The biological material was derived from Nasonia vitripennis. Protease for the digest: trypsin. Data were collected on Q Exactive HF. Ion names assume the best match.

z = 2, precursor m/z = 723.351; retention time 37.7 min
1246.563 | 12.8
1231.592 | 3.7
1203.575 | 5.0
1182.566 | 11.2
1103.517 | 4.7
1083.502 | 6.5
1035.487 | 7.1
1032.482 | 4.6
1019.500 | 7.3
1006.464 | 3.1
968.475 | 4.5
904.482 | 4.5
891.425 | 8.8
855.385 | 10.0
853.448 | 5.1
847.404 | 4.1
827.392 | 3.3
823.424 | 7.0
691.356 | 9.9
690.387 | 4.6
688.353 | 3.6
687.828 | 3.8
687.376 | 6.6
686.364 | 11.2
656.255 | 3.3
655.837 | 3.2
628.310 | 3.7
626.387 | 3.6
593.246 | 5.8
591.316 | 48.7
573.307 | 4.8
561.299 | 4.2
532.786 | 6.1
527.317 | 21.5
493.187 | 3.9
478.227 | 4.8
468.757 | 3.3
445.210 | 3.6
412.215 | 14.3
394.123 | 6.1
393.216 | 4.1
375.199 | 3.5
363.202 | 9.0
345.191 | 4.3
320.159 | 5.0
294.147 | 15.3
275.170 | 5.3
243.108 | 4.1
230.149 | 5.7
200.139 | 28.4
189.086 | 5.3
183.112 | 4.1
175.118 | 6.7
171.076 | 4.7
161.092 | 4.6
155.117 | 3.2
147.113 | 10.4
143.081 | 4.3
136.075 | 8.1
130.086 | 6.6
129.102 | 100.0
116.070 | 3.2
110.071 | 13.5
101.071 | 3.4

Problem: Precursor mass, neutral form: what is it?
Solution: 1444.687 Da [(m/z − 1.00728) × 2].

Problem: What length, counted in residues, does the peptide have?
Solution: A total of 12 residues.

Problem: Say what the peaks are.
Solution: y1 +K 147.11, y2 +M[Oxidation] 294.15, y3 +V 393.22, y5 +PT 591.32, y6 +V 690.39, y7 +Y 853.45, y8 +D 968.48, y9 +D 1083.50, y10 +Y 1246.56, y11(2+) +K 687.83, b2 +AK 200.14, b3 +Y 363.20, b4 +D 478.23, b7 +DYV 855.39, y1-H2O 129.10, y1-NH3 130.09, y2-CH4SO 230.15, y5-CH4SO 527.32, y5-H2O 573.31, y6-CH4SO 626.39, y9-CH4SO 1019.50, y10-CH4SO 1182.57, y11-CH4SO(2+) 655.84, b2-NH3 183.11, b3-H2O 345.19, a7 827.39, parent-CH4SO(2+) 691.36, internal YDD 394.12, internal PTVM[Oxidation] 445.21, Imm-Y 136.08

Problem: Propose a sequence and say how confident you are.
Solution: AKYDDYVPTVM[Oxidation]K
Estimated confidence: 99%